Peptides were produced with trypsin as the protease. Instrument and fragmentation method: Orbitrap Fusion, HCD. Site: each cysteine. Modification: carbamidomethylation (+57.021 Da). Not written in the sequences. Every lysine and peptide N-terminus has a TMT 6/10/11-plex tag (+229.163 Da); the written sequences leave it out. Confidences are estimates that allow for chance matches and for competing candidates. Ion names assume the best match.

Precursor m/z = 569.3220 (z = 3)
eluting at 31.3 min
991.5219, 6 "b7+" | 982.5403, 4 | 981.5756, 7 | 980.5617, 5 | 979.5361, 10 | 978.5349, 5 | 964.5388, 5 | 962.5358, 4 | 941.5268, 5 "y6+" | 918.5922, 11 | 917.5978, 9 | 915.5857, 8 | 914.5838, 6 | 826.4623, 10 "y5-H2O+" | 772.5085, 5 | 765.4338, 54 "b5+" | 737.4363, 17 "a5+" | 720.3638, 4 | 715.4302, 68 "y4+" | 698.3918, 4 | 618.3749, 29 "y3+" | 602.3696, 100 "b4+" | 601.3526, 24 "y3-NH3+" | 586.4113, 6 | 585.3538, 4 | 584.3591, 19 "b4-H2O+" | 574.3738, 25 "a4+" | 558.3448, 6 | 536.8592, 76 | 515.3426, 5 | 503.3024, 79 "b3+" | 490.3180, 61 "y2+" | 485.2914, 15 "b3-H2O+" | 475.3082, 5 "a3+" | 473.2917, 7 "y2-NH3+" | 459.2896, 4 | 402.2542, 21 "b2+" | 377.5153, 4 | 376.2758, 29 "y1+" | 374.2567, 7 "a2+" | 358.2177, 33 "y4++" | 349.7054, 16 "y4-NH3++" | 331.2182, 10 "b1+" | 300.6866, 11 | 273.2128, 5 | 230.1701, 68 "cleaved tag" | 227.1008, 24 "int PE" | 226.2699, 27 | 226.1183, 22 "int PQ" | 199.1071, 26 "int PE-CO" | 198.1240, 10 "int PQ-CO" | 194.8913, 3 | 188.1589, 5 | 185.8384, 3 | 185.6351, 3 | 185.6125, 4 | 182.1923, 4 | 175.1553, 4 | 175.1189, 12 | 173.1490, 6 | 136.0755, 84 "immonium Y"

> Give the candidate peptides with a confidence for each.
TATVYPEPQNK
Conf.: high

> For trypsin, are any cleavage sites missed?
Missed sites: 0.

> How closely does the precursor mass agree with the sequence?
With a calculated m/z of 569.3224, the error comes to -0.6 ppm.

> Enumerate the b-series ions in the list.
b1, b2, b3, b4, b5 and b7.